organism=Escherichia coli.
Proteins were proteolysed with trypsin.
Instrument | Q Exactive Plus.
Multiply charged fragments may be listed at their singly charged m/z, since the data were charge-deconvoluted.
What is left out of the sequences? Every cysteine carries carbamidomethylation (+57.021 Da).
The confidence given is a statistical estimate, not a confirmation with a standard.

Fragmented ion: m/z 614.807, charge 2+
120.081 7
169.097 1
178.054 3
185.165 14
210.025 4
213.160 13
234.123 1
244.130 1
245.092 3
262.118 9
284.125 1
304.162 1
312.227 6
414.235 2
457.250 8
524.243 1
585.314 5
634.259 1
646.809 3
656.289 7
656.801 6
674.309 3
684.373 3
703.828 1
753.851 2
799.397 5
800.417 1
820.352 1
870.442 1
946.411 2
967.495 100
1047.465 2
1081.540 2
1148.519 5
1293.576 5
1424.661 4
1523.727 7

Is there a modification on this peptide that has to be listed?
Negative.

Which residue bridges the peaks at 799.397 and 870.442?
Taking the difference yields 71.045, in agreement with alanine (A), residue mass 71.037.

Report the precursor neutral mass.
(m/z − 1.00728) × 2 = 1227.599 Da.

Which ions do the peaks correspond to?
y4 at 457.250; y5 at 585.314; y6 at 684.373; y7 at 799.397; y8 at 870.442; y9 at 967.495; y10 at 1081.540; b2 at 262.118; b2-NH3 at 245.092; a2 at 234.123; int PA at 169.097; int PAD at 284.125; immonium F at 120.081

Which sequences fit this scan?
- FNPADVQPNAR: high, 99%

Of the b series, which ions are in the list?
b2.

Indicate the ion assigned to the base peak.
The peak at m/z 967.495 is the ion y9, which here means the last 9 residues (PADVQPNAR), charge 1+.

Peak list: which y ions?
y4, y5, y6, y7, y8, y9 and y10.

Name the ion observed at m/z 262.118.
m/z 262.118, ion b2, the first 2 residues (FN), charge 1+.